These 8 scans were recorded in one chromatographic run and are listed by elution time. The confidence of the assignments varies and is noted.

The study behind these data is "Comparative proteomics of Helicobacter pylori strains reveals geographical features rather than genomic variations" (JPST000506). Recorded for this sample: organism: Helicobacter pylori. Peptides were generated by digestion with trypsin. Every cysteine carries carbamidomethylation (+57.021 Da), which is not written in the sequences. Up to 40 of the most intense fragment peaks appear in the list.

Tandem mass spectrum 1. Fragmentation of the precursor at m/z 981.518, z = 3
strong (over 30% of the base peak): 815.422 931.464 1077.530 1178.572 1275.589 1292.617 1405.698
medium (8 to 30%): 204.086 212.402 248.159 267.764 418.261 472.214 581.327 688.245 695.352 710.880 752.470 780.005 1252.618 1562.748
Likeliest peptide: DKKPAVILDLDETVLNTFDYAGYLTK, probable, 90%
Theoretical neutral mass: 2941.5325 Da | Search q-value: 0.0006
Labelled peaks: 248.159 = y_2 | 581.327 = y_5 | 815.422 = y_7 | 1077.530 = y_9 | 1178.572 = y_10 | 1292.617 = y_11 | 1405.698 = y_12 | 752.470 = b_7 | 1275.589 = y_11-NH3 | 710.880 = b_13-H2O++

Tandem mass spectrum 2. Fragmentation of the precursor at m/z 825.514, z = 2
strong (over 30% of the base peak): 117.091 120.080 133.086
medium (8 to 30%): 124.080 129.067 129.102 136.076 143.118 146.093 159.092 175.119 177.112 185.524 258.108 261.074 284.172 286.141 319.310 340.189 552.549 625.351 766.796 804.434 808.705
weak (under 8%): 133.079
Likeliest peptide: no peptide assigned

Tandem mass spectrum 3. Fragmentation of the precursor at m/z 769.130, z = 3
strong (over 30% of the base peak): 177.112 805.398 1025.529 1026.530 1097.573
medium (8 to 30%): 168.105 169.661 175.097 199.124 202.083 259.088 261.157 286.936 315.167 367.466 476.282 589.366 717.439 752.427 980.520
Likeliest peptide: LEAIFKGLDKLIIVYISLEK, possible, 60%
Labelled peaks: 476.282 = y_4 | 589.366 = y_5 | 752.427 = y_6 | 717.439 = y_12++

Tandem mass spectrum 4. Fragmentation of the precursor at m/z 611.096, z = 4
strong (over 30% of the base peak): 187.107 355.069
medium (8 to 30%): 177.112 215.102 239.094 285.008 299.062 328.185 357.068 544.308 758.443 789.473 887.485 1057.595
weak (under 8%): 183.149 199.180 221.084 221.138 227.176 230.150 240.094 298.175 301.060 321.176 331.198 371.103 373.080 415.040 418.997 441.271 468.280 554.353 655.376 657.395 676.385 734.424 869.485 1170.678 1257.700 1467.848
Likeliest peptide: unassigned

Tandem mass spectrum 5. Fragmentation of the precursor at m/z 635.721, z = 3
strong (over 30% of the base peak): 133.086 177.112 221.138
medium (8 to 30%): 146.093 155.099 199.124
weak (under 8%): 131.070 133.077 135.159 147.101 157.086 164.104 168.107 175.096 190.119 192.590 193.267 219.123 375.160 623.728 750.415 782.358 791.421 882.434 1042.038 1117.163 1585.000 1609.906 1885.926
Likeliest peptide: none found

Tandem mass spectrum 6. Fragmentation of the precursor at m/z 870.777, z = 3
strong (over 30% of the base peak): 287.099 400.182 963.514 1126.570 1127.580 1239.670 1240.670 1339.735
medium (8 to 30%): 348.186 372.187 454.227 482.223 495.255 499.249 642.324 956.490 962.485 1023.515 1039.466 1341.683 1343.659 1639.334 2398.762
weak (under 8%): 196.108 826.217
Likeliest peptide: LDQYYGVLAFVTNYPNLYDTLK, probable, 90%
Theoretical neutral mass: 2609.3054 Da | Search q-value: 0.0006
Labelled peaks: 963.514 = y_8 | 1126.570 = y_9 | 1341.683 = y_11 | 1127.580 = y_19++ | 1023.515 = b_9

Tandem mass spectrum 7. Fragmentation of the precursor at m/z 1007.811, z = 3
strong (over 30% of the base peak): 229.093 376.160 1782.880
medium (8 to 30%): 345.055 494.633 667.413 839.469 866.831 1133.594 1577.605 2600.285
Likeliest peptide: NNFIGGGVFNDPFFQQFFGDLGDMIPK, possible, 60%
Labelled peaks: 229.093 = b_2 | 376.160 = b_3 | 1782.880 = b_16

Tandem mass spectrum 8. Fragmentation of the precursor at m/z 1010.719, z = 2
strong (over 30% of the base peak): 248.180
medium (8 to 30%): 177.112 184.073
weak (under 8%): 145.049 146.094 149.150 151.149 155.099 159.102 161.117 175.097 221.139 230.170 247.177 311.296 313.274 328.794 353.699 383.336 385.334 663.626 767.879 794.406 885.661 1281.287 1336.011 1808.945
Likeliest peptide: no confident match